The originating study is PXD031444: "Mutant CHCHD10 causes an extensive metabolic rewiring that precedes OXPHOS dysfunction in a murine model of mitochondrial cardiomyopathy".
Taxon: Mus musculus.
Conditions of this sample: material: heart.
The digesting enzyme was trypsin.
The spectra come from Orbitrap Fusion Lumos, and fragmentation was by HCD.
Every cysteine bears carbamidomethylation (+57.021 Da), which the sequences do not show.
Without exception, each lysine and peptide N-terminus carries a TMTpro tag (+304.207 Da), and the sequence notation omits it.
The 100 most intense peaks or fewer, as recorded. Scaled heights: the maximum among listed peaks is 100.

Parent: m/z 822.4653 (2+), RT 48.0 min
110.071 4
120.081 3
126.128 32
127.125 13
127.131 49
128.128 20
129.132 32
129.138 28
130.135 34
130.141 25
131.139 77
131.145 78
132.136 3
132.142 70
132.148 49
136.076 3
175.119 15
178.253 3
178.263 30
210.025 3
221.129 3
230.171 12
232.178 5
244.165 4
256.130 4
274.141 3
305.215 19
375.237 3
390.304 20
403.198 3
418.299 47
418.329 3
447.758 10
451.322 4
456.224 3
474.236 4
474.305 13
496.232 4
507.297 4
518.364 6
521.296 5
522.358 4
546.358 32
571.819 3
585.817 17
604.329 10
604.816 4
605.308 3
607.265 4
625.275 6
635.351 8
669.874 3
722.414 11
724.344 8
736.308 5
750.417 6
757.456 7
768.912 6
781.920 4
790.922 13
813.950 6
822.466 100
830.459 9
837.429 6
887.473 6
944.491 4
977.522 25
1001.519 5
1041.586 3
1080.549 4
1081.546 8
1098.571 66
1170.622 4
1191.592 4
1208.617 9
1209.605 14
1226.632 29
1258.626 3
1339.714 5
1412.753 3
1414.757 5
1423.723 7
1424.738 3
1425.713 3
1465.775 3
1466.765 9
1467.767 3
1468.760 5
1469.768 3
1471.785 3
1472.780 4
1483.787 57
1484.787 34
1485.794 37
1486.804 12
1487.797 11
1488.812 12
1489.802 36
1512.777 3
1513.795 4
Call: IQPGGHFEVLSR, 99%
Mods: only the fixed ones
Molecular formula: C68[13C]7H119N19[15N]2O20
Theoretical neutral mass: 1642.9116 Da
Precursor mass error: +2.7 ppm
Explained intensity: 68%
Cleavages seen: 10 of 11
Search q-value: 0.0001
Precursor neutral mass: 1642.916 Da
Matched peaks: 175.119 -> y1, 375.237 -> y3, 474.305 -> y4, 750.417 -> y6, 887.473 -> y7, 944.491 -> y8, 1001.519 -> y9, 1098.571 -> y10, 1226.632 -> y11, 418.299 -> b1, 546.358 -> b2, 757.456 -> b5, 447.758 -> b6^2, 1041.586 -> b7, 521.296 -> b7^2, 1170.622 -> b8, 585.817 -> b8^2, 635.351 -> b9^2, 1081.546 -> y10-NH3, 1208.617 -> y11-H2O, 1209.605 -> y11-NH3, 604.816 -> y11-H2O^2, 605.308 -> y11-NH3^2, 390.304 -> a1, 518.364 -> a2, 813.950 -> prec-NH3^2, 822.466 -> prec^2, 496.232 -> PGGHF internal, 625.275 -> PGGHFE internal, 110.071 -> immonium H, 120.081 -> immonium F, 305.215 -> cleaved tag, 126.128 -> tag reporter, 127.125 -> tag reporter, 127.131 -> tag reporter, 128.128 -> tag reporter, 129.132 -> tag reporter, 129.138 -> tag reporter, 130.135 -> tag reporter, 130.141 -> tag reporter, 131.139 -> tag reporter, 131.145 -> tag reporter, 132.136 -> tag reporter, 132.142 -> tag reporter, 132.148 -> tag reporter